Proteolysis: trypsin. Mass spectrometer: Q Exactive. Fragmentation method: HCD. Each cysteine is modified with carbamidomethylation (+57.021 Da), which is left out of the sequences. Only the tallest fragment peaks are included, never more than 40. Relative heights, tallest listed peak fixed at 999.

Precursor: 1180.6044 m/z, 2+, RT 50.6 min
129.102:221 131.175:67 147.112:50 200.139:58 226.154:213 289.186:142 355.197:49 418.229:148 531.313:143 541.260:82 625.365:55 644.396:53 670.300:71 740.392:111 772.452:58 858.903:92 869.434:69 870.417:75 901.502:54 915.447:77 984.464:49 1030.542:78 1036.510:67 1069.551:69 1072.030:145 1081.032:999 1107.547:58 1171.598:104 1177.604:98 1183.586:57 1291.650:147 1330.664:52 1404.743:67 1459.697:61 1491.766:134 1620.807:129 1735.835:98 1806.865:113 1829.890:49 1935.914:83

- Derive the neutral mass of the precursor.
  It comes to 2359.194 Da, via (m/z − 1.00728) × 2.

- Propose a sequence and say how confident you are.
  AKPKEADESLNFEEQILEAAK (near certain)

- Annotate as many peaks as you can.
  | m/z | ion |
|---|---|
| 1081.032 | y19++ |
| 129.102 | y1-H2O |
| 226.154 | int. KP |
| 418.229 | y4 |
| 1291.650 | y11 |
| 1072.030 | b19++ |
| 531.313 | y5 |
| 289.186 | y3 |
| 1491.766 | y13 |
| 1620.807 | y14 |
| 1806.865 | y16 |
| 740.392 | b7 |
| 1171.598 | p-H2O++ |
| 1177.604 | y10 |
| 1735.835 | y15 |
| 858.903 | b15++ |
| 1935.914 | y17 |
| 541.260 | int. PKEAD |
| 1030.542 | y9 |
| 915.447 | b16++ |
| 670.300 | int. PKEADE |
| 869.434 | b8 |
| 1069.551 | b10 |
| 1404.743 | y12 |
| 1036.510 | b18++ |
| 1459.697 | b13 |
| 772.452 | y7 |
| 200.139 | b2 |
| 1107.547 | b20++ |
| 1183.586 | b11 |
| 625.365 | b6 |
| 901.502 | y8 |
| 644.396 | y6 |
| 1330.664 | b12 |
| 147.112 | y1 |
| 355.197 | int. PKE |
| 1829.890 | b16 |

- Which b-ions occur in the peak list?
  b2, b6, b7, b8, b10, b11, b12, b13, b15, b16, b18, b19 and b20.

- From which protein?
  Talin-1 (TLN1, Q9Y490), residues 2330 to 2350.

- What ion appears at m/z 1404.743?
  m/z 1404.743 is identified as y12, representing the last 12 residues (LNFEEQILEAAK), charge 1+.